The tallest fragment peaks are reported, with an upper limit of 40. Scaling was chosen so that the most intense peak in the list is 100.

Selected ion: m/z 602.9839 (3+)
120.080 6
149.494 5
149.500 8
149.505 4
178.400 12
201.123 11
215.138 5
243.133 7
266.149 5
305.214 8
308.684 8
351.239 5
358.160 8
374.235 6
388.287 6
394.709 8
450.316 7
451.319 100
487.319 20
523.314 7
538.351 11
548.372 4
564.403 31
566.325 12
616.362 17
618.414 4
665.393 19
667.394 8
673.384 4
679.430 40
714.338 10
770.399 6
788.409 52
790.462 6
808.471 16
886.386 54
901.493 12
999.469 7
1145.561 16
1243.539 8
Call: [+304.2071]-S[+79.9663]LEGDLEDLK[+304.2071] - 0.99
Modified residues: a TMTpro tag on the N-terminus, phosphorylation on S1 and a TMTpro tag on K10; Formula: C63[13C]14H130N13[15N]4O29P; Theoretical neutral mass: 1805.9309 Da; Precursor error: -0.6 ppm; Bonds covered: 6 of 9; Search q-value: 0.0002; Precursor neutral mass: 1805.930 Da; Residues the ladder does not order: S1-E3, G4-D5
Interpreted peaks: int LE-CO 215.14; int LE 243.13; tag ion 305.21; int DLE 358.16; y1 451.32; b2-H3PO4 487.32; y2 564.40; b3-H3PO4 616.36; b4-H3PO4 673.38; y3 679.43; b3 714.34; b5-H3PO4 788.41; y4-H2O 790.46; y4 808.47; b5 886.39; b6-H3PO4 901.49; b6 999.47; b8-H3PO4 1145.56; b8 1243.54

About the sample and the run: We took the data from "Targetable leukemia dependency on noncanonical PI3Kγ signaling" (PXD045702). Sample from Homo sapiens. Proteins were subjected to digestion with trypsin. Spectra from Orbitrap Fusion Lumos, fragmentation method HCD.